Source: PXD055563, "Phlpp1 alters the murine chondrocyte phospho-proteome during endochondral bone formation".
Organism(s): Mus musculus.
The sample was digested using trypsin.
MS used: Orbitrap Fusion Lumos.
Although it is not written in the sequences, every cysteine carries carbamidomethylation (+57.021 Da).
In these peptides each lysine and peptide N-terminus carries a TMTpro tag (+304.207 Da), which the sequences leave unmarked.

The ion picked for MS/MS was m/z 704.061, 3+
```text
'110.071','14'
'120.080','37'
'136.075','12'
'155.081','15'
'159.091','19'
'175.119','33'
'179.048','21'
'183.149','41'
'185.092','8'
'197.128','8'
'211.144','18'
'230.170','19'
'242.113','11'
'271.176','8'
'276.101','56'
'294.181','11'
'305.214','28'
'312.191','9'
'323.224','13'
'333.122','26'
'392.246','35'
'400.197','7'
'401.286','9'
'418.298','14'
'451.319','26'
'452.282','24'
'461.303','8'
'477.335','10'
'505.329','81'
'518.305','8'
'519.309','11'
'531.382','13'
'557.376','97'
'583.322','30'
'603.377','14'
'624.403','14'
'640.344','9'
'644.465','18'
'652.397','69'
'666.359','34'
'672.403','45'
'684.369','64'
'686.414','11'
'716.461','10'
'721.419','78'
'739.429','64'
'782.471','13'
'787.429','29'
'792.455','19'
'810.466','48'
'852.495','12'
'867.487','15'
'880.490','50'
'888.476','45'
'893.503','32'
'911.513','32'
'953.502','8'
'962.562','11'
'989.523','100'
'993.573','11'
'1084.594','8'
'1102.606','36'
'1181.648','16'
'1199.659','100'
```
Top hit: SLFSATPLTTDDGVLLR [0.99]
Mods: only the fixed ones | Chemical formula: C88[13C]7H157N21[15N]2O30 | Cleavages seen: 14 of 16 | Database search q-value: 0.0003 | Measured neutral mass: 2109.161 Da
Peaks accounted for:
F immonium	120.080
y1+	175.119
internal-PL-CO	183.149
internal-PL	211.144
y2-NH3+	271.176
internal-TPL-H2O	294.181
cleaved tag	305.214
internal-TPL	312.191
b1+	392.246
y3+	401.286
a2+	477.335
b2+	505.329
y5+	557.376
a3+	624.403
b3+	652.397
y6+	672.403
b4-H2O+	721.419
b4+	739.429
a5+	782.471
y7+	787.429
b5-H2O+	792.455
b5+	810.466
y8+	888.476
b6-H2O+	893.503
b6+	911.513
y9+	989.523
y10-H2O+	1084.594
y10+	1102.606
y11-H2O+	1181.648
y11+	1199.659